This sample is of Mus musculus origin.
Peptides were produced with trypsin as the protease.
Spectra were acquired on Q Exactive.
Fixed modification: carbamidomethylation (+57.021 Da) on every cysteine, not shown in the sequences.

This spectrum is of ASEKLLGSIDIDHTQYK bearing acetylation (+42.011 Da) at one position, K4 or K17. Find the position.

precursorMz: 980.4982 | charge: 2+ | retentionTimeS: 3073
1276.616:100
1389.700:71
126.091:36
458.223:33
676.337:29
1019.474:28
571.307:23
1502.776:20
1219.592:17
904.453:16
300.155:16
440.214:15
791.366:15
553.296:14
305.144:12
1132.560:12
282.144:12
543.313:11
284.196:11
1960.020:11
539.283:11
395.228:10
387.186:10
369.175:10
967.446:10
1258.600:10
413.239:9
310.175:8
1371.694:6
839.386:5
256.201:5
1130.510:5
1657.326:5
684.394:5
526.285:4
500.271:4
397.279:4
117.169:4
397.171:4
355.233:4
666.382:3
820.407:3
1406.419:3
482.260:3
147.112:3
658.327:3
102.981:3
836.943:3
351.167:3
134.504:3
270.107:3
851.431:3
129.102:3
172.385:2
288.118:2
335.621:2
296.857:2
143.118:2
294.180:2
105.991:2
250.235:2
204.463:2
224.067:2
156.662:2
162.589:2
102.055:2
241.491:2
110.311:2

Localization to K4 is in line with b4 at 458.223, y11 at 1276.616 and y12 at 1389.700; localization to K17 is not. Assigned site K4: ASEK(+42.01)LLGSIDIDHTQYK.

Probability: 99%
Assignments: 147.112 [y1] | 310.175 [y2] | 539.283 [y4] | 676.337 [y5] | 791.366 [y6] | 904.453 [y7] | 1019.474 [y8] | 1132.560 [y9] | 1219.592 [y10] | 1276.616 [y11] | 1389.700 [y12] | 1502.776 [y13] | 836.943 [y14²⁺] | 288.118 [b3] | 458.223 [b4] | 571.307 [b5] | 684.394 [b6] | 129.102 [y1-H2O] | 658.327 [y5-H2O] | 1258.600 [y11-H2O] | 1371.694 [y12-H2O] | 270.107 [b3-H2O] | 440.214 [b4-H2O] | 553.296 [b5-H2O] | 666.382 [b6-H2O] | 543.313 [a5] | 256.201 [internal K(+42.01)L-CO] | 282.144 [internal EK(+42.01)-H2O] | 284.196 [internal K(+42.01)L] | 300.155 [internal EK(+42.01)] | 369.175 [internal SEK(+42.01)-H2O] | 387.186 [internal SEK(+42.01)] | 395.228 [internal EK(+42.01)L-H2O] | 397.279 [internal K(+42.01)LL] | 413.239 [internal EK(+42.01)L] | 500.271 [internal SEK(+42.01)L] | 102.055 [E immonium] | 126.091 [K(ac)-NH3 immonium] | 143.118 [K(ac) immonium]